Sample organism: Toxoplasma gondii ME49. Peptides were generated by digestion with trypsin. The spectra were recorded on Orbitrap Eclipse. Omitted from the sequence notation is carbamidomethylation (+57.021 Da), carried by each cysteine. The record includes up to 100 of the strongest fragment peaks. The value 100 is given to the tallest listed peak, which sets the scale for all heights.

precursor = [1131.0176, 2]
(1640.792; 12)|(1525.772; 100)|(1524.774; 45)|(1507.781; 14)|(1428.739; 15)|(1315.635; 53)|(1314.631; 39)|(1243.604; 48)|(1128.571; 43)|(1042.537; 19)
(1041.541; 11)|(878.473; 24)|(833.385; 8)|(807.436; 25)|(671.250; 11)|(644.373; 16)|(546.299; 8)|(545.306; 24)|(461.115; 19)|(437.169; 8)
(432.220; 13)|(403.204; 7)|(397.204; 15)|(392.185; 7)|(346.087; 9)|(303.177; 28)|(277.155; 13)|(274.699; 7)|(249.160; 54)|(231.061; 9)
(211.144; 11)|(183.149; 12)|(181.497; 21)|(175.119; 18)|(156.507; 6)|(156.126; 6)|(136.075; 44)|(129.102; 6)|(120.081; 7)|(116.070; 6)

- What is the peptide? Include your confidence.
  YIDDDDPLADSYAYVLEQR
Estimated probability: 99%

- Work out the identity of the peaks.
  - imm. Y, 136.08
- y1, 175.12
- internal PL-CO, 183.15
- internal PL, 211.14
- internal DD, 231.06
- a2, 249.16
- b2, 277.16
- y2, 303.18
- internal DDD, 346.09
- b3, 392.19
- y3, 432.22
- internal ADSY, 437.17
- internal DDDD, 461.12
- y4, 545.31
- y5, 644.37
- y6, 807.44
- y7, 878.47
- y8, 1041.54
- y9, 1128.57
- y10, 1243.60
- y11, 1314.63
- y11 iso1, 1315.64
- y13, 1524.77

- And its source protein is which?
  DEAD/DEAH box helicase domain-containing protein (TGME49_203220, S8F605), residues 91 to 109.

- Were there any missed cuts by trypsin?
  Zero missed sites.

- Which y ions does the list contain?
  y1, y2, y3, y4, y5, y6, y7, y8, y9, y10, y11 and y13.